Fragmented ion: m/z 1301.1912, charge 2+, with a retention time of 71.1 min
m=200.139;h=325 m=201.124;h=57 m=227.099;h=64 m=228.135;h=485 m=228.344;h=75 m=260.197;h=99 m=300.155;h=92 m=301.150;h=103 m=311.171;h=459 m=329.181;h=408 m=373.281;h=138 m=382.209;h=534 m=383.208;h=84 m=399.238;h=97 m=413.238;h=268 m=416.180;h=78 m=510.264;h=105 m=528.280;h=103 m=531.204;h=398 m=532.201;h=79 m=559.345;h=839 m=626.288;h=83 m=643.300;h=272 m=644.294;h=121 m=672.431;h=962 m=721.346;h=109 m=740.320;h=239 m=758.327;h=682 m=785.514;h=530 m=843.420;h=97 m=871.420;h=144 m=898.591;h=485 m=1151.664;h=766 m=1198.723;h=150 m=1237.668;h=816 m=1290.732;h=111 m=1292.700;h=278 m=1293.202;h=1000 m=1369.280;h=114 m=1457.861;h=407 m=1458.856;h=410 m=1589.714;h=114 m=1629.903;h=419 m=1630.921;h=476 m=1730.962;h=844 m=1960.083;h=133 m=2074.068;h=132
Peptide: (+57.02)-VATAQDDITGDGTTSNVLIIGELLK, probability 70%
Observed mass: 2600.368 Da
Fragment annotation: a2 (200.139) | b2 (228.135) | y2 (260.197) | int(IGE) (300.155) | int(TAQ) (301.150) | b3-H2O (311.171) | b3 (329.181) | y3 (373.281) | b4-H2O (382.209) | int(IIGE) (413.238) | int(TAQD) (416.180) | b5-H2O (510.264) | b5 (528.280) | y5 (559.345) | b6-NH3 (626.288) | b6 (643.300) | y6 (672.431) | b7-H2O (740.320) | b7 (758.327) | y7 (785.514) | a8 (843.420) | b8 (871.420) | y8 (898.591) | y14 (1457.861) | y14 isotope (1458.856) | y16 (1629.903) | y17 (1730.962) | y20 (2074.068)

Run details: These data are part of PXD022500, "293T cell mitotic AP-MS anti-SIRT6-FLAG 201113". Sample source (organism): Homo sapiens. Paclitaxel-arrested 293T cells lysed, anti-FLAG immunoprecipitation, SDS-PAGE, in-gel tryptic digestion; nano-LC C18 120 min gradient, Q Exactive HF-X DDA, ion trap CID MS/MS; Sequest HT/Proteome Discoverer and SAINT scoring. Recorded for this sample: strain: HEK293T; material: cells; treatment: paclitaxel (mitotic arrest); time: mitosis; medium: DMEM with 10% fetal bovine serum; extract: anti-FLAG immunoprecipitation, in-gel digest. Enzymatic digestion was performed using trypsin. Fragmentation: HCD.